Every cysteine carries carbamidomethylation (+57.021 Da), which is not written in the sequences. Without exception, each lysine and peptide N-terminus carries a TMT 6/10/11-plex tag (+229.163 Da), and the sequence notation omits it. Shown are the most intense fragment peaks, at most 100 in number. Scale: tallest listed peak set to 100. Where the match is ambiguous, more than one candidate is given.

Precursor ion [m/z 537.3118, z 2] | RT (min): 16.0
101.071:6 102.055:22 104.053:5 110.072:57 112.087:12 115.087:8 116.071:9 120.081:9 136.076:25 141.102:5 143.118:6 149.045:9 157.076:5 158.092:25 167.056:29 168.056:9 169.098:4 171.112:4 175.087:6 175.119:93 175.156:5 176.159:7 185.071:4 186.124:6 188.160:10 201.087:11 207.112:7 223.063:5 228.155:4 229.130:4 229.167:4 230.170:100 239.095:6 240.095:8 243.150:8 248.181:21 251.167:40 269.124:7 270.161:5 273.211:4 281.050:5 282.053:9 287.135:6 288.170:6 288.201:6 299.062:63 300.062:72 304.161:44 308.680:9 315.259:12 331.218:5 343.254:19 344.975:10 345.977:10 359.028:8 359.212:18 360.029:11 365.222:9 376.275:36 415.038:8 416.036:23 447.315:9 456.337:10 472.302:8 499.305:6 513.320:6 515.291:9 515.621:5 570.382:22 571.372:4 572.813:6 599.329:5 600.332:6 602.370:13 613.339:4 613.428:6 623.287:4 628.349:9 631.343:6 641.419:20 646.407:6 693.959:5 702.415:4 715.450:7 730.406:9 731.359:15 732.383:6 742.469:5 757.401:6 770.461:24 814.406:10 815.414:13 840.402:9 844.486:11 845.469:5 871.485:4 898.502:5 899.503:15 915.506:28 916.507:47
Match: LINAEER
Certainty: 0.70
Alternative assignments: LLNAEER, 0.25
The sequence fits with Ile and with Leu.
Neutral mass: 1072.609 Da
Fragment matches, taking the likeliest candidate:
230.170  whole tag
175.119  y1
304.161  y2
158.092  y1-NH3
770.461  b5
570.382  b3
102.055  imm(E)
641.419  b4
343.254  b1
899.503  b6
315.259  a1
112.087  imm(R-NH3)
456.337  b2
287.135  y2-NH3
742.469  a5

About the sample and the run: The origin of the sample is Gallus gallus. The proteins underwent trypsin digestion. Run on Q Exactive Plus, fragmented with HCD.